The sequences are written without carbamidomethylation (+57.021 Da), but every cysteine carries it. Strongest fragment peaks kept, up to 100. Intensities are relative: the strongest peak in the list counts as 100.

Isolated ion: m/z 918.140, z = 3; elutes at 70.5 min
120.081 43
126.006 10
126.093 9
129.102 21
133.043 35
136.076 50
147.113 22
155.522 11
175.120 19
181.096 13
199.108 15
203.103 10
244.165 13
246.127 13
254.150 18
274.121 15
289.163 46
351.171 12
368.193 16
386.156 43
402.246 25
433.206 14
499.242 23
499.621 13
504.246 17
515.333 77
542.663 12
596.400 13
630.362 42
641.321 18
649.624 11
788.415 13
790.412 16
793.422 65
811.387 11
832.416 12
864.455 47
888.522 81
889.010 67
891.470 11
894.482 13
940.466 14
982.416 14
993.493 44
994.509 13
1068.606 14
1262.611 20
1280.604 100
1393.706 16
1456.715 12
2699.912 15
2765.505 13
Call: LAPTYAAVNALCIIGTEEAYDIINR with an M+1 precursor
Match confidence: 90%
Modified residues: only the fixed ones; Theoretical neutral mass: 2750.3949 Da; Bonds covered: 10 of 24; Protein match: Protein farnesyltransferase subunit beta (FNTB, P49356); Location: 150-174; Precursor neutral mass: 2751.398 Da (M+1 peak)
Assignments: 175.120 (y1) | 289.163 (y2) | 402.246 (y3) | 515.333 (y4) | 630.362 (y5) | 793.422 (y6) | 864.455 (y7) | 993.493 (y8) | 1280.604 (y11) | 1393.706 (y12) | 1262.611 (y11-H2O) | 181.096 (int. PT-H2O) | 199.108 (int. PT) | 246.127 (int. LC-CO) | 274.121 (int. LC) | 433.206 (int. APTY) | 504.246 (int. PTYAA) | 133.043 (immonium C(cam)) | 136.076 (immonium Y)

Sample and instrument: Sample source (organism): Homo sapiens. Recorded for this sample: material: ejaculated spermatozoa. Acquired with HCD fragmentation.